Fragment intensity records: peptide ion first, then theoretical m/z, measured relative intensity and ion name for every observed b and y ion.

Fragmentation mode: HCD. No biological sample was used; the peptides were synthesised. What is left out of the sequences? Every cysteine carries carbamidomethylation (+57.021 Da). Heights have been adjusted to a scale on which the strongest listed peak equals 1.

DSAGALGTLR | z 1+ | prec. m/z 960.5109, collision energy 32
- [175.1190, 0.26] [y1]
- [288.2030, 0.05] [y2]
- [402.1619, 0.14] [b5]
- [446.2722, 0.06] [y4]
- [515.2460, 0.08] [b6]
- [559.3562, 0.05] [y5]
- [786.3992, 0.04] [b9]
- [845.4839, 1.00] [y9]

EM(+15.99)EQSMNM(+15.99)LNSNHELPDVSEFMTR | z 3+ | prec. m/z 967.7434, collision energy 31
- [175.1190, 0.31] [y1]
- [277.0853, 0.24] [b2]
- [541.2527, 0.08] [y9^2]
- [554.2755, 0.17] [y4]
- [683.3181, 0.07] [y5]
- [770.3502, 0.19] [y6]
- [831.3831, 0.06] [y14^2]
- [869.4186, 0.30] [y7]
- [888.4045, 0.10] [y15^2]
- [944.9465, 0.13] [y16^2]
- [984.4455, 0.06] [y8]
- [1018.4642, 0.06] [y17^2]
- [1075.4857, 0.09] [y18^2]
- [1081.4983, 1.00] [y9]
- [1174.4774, 0.06] [b20^2]
- [1184.5220, 0.09] [y20^2]
- [1194.5823, 0.30] [y10]
- [1323.6249, 0.22] [y11]

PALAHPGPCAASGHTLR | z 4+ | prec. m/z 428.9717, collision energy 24
- [169.0972, 0.06] [b2]
- [175.1190, 0.02] [y1]
- [245.6423, 0.04] [b5^2]
- [263.6584, 0.05] [y4^2]
- [282.1812, 0.03] [b3]
- [288.2030, 0.02] [y2]
- [292.1692, 0.03] [y5^2]
- [294.1686, 0.01] [b6^2]
- [322.6794, 0.08] [b7^2]
- [335.6852, 0.03] [y6^2]
- [353.2183, 0.04] [b4]
- [357.1784, 0.05] [y10^3]
- [371.2037, 0.01] [y7^2]
- [371.2057, 0.01] [b8^2]
- [389.2507, 0.08] [y3]
- [406.7223, 0.05] [y8^2]
- [408.5365, 1.00] [y12^3]
- [442.2120, 0.04] [b14^3]
- [451.2211, 0.04] [b9^2]
- [454.2228, 0.04] [y13^3]
- [475.8946, 0.01] [b15^3]
- [477.9019, 0.03] [y14^3]
- [486.7376, 0.05] [y9^2]
- [486.7396, 0.05] [b10^2]
- [490.2773, 0.21] [b5]
- [515.5966, 0.20] [y15^3]
- [522.2582, 0.02] [b11^2]
- [535.2640, 0.12] [y10^2]
- [539.2756, 0.29] [y16^3]
- [563.7747, 0.06] [y11^2]
- [583.3311, 0.03] [y5]
- [587.3300, 0.08] [b6]
- [594.2849, 0.01] [b13^2]
- [612.3011, 0.13] [y12^2]
- [644.3515, 0.01] [b7]
- [670.3631, 0.04] [y6]
- [741.4002, 0.01] [y7]
- [741.4042, 0.01] [b8]
- [812.4373, 0.01] [y8]

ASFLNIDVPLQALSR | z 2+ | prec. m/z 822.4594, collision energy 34
- [159.0764, 0.03] [b2]
- [175.1190, 0.06] [y1]
- [262.1510, 0.08] [y2]
- [306.1448, 0.27] [b3]
- [392.7374, 0.02] [y7^2]
- [419.2289, 0.11] [b4]
- [446.2722, 0.09] [y4]
- [533.2719, 0.10] [b5]
- [556.3271, 0.01] [y10^2]
- [574.3307, 0.05] [y5]
- [646.3559, 0.08] [b6]
- [687.4148, 0.03] [y6]
- [761.3828, 0.02] [b7]
- [784.4676, 1.00] [y7]
- [860.4512, 0.02] [b8]
- [883.5359, 0.39] [y8]
- [957.5040, 0.01] [b9]
- [998.5629, 0.79] [y9]
- [1111.6470, 0.26] [y10]
- [1225.6899, 0.39] [y11]
- [1338.7739, 0.05] [y12]
- [1485.8424, 0.01] [y13]

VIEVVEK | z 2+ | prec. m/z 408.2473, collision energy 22
- [147.1128, 0.07] [y1]
- [213.1598, 0.27] [b2]
- [276.1554, 0.05] [y2]
- [342.2024, 0.04] [b3]
- [358.7131, 0.04] [y6^2]
- [375.2238, 0.05] [y3]
- [441.2708, 0.01] [b4]
- [474.2922, 0.09] [y4]
- [540.3392, 0.01] [b5]
- [603.3348, 1.00] [y5]
- [716.4189, 0.26] [y6]

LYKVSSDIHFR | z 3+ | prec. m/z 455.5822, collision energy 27
- [175.1190, 0.06] [y1]
- [230.1268, 0.25] [y3^2]
- [277.1547, 0.11] [b2]
- [286.6688, 0.51] [y4^2]
- [322.1874, 0.19] [y2]
- [344.1823, 0.04] [y5^2]
- [387.6983, 0.09] [y6^2]
- [397.2082, 0.02] [b7^2]
- [405.2496, 0.03] [b3]
- [431.2143, 0.34] [y7^2]
- [459.2463, 0.33] [y3]
- [480.7485, 0.40] [y8^2]
- [504.3181, 0.08] [b4]
- [522.2797, 0.02] [b9^2]
- [544.7960, 1.00] [y9^2]
- [572.3303, 0.13] [y4]
- [591.3501, 0.01] [b5]
- [626.3276, 0.26] [y10^2]
- [687.3573, 0.08] [y5]
- [774.3893, 0.13] [y6]
- [793.4091, 0.17] [b7]
- [861.4213, 0.45] [y7]
- [906.4931, 0.02] [b8]
- [960.4897, 0.23] [y8]

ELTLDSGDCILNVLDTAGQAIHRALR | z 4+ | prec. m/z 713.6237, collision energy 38
- [175.1190, 0.49] [y1]
- [243.1339, 0.19] [b2]
- [344.1816, 0.10] [b3]
- [511.3043, 0.08] [y9^2]
- [546.8229, 0.15] [y10^2]
- [572.2926, 0.10] [b5]
- [597.3467, 0.82] [y11^2]
- [654.8602, 0.65] [y12^2]
- [711.4022, 1.00] [y13^2]
- [760.9364, 0.31] [y14^2]
- [817.9579, 0.69] [y15^2]
- [874.4999, 0.47] [y16^2]